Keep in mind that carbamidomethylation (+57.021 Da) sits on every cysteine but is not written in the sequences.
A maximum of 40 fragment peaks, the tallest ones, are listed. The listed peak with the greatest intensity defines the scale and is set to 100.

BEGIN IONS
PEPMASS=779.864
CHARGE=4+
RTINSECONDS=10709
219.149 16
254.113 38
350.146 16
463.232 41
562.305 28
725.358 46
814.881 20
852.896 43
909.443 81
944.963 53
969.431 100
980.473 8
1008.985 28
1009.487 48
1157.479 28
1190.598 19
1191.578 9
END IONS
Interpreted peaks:
463.232,y4+
562.305,y5+
725.358,y6+
969.431,y8+
1157.479,y10+
852.896,b15++
909.443,b16++
944.963,b17++
980.473,b18++
1008.985,b19++
350.146,PHD internal
1009.487,b19++ iso1
Putative IDs:
- IFPHDPGTLPNREDDLAAGMDEYVNMAK (prob. 0.90)
Modifications: none | Chemical formula: C135H206N36O45S2 | Monoisotopic mass: 3115.4379 Da | Intensity explained: 84% | Backbone bonds with an ion: 9 of 27 | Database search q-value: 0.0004 | Protein: Amidase family protein (PP_2932, Q88IR7) | Residues: 404-431 | Species: Pseudomonas putida | Measured neutral mass: 3115.427 Da

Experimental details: This one is from Pseudomonas putida KT2440. Experimental condition: strain: PaW85 (KT2440 isogenic); material: whole cells; genotype: wild type; medium: M9 glucose + casamino acids; time: mid-log phase. Digested with trypsin. Instrument of acquisition: LTQ Orbitrap XL.